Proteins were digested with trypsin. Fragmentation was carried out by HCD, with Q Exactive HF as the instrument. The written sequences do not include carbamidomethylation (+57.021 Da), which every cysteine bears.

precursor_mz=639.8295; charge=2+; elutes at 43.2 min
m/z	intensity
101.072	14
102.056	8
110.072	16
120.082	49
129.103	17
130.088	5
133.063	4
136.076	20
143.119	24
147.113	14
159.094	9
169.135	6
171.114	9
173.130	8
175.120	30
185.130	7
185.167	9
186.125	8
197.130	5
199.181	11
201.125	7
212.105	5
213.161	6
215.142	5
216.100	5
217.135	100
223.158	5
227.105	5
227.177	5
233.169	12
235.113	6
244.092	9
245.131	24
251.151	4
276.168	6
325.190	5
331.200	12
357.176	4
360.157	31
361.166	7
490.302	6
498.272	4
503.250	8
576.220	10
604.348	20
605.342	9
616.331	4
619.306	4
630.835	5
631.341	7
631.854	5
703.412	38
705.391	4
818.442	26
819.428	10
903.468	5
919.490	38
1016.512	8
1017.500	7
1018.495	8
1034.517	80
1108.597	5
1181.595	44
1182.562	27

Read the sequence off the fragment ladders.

The precursor has m/z 639.8295 and charge 2+, which gives a neutral mass of 1277.644 Da.

The y ions, taken from the C-terminus, build up from water plus a proton (19.018):
y1 175.120: +156.102 = R
y2 276.168: +101.048 = T
y4 490.302: +214.134 = maybe L/I + T; order not shown
y5 604.348: +114.046 = N
y6 703.412: +99.064 = V
y7 818.442: +115.030 = D
y8 919.490: +101.048 = T
y9 1034.517: +115.027 = D
y10 1181.595: +147.078 = F
Spacing between the final y ion and MH+: 97.06 = P

b series read N-terminus first; origin at a proton (1.007):
b2 245.131: +244.124 = maybe F + P, or L/I + M; order not shown
b3 360.157: +115.026 = D

These singly charged ions give only part of the sequence: PFDTDVN[gap 214.134]TR.

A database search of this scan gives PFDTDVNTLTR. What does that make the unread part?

Gap 214.134 -> TL (214.132)
Total: 1277.625 Da calculated, 1277.644 Da from the precursor.

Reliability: fairly high
Interpreted peaks: imm. F = 120.082, y1 = 175.120, internal TL-H2O = 197.130, internal TL = 215.142, internal NT = 216.100, a2 = 217.135, b2 = 245.131, y2 = 276.168, b3 = 360.157, y4 = 490.302, y5 = 604.348, y6 = 703.412, y7 = 818.442, y8 = 919.490, y9-H2O = 1016.512, y9-NH3 = 1017.500, y9-NH3 13C = 1018.495, y9 = 1034.517, y10 = 1181.595